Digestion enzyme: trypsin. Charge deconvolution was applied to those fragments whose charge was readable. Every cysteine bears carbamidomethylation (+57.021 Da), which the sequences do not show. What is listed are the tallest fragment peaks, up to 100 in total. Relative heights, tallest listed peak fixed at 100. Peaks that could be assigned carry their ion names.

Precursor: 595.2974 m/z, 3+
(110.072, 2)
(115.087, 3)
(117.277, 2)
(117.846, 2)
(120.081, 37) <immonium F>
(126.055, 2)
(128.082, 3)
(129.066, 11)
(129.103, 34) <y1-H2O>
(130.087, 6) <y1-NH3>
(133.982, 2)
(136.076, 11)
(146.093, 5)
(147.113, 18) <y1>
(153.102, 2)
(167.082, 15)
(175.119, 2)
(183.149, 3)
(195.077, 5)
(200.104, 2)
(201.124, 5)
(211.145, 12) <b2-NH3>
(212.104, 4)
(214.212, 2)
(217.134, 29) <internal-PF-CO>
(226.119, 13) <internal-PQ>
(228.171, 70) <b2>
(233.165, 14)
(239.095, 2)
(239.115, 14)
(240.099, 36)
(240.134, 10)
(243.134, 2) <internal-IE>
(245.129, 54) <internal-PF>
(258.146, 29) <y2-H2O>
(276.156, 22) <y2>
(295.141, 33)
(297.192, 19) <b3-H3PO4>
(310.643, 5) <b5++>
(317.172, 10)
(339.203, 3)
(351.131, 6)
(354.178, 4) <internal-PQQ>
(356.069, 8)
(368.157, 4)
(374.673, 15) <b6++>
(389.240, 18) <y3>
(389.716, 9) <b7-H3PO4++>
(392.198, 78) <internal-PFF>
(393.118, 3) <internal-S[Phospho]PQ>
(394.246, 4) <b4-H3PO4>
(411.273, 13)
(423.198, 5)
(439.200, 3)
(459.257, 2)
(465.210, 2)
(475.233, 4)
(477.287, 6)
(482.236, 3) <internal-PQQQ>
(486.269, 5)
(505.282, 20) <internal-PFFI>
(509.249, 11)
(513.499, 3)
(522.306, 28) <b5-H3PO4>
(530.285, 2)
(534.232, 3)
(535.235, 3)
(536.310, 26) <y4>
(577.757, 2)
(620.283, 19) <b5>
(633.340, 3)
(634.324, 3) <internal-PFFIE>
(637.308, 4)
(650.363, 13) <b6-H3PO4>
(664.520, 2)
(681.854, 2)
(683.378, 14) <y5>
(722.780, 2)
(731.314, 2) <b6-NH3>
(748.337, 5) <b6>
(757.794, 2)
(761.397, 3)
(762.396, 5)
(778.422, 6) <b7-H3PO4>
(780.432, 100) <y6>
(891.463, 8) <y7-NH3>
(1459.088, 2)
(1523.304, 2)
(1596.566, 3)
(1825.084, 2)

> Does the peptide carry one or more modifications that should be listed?
Yes. Modification entry: phosphorylation on S3.

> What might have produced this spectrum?
KVS[Phospho]PQQQQPFFIEK
Reliability: near certain, 99%

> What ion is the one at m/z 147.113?
The ion observed at m/z 147.113 is y1. It represents the last residue (K), charge 1+.

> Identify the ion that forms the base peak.
mz=780.432; ion=y6; description=the last 6 residues (PFFIEK), charge 1+

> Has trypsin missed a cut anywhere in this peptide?
The missed-cleavage count is 1, with no cut after K1.